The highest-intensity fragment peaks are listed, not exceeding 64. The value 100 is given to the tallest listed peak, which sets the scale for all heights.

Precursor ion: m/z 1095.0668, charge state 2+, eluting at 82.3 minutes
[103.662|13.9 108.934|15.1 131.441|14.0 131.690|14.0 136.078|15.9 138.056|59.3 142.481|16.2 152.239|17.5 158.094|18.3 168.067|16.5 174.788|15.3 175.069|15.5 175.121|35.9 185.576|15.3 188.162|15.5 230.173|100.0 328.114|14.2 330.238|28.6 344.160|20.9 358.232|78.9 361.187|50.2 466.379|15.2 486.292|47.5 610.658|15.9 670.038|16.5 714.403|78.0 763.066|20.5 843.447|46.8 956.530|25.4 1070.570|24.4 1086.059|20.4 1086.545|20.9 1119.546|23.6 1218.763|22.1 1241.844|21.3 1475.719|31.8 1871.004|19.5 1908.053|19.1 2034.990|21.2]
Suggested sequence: [TMT6plex]-QQLDELNWSTALAEGER
Conf.: 99%
Formula: C91[13C]4H150N25[15N]O33
Monoisotopic mass: 2188.0963 Da
Precursor mass error: +10.4 ppm
Explained intensity: 60%
Bond coverage: 8 of 16
Source protein: Synemin (Synm, Q70IV5)
Neutral mass: 2188.119 Da
Interpreted peaks: 158.094 (y1-NH3), 175.121 (y1), 230.173 (whole tag), 330.238 (a1), 344.160 (y3-NH3), 358.232 (b1), 361.187 (y3), 486.292 (b2), 714.403 (b4), 843.447 (b5), 956.530 (b6), 1070.570 (b7), 1086.059 (precursor-H2O^2), 1086.545 (precursor-NH3^2), 1119.546 (y10), 1475.719 (y13)

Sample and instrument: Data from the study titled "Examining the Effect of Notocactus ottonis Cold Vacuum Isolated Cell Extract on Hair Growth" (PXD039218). Skin proteins extracted, FASP trypsin digestion, TMT 10-plex labelling, basic pH reversed-phase stage-tip fractionation into 12 fractions, LC-MS/MS on Q Exactive. The sample: organism: Mus musculus; material: skin; treatment: vehicle (propylene glycol, ethanol, water); time: 1 week; fraction: 4. Cleaved with trypsin. Instrument: Q Exactive (fragmentation by HCD).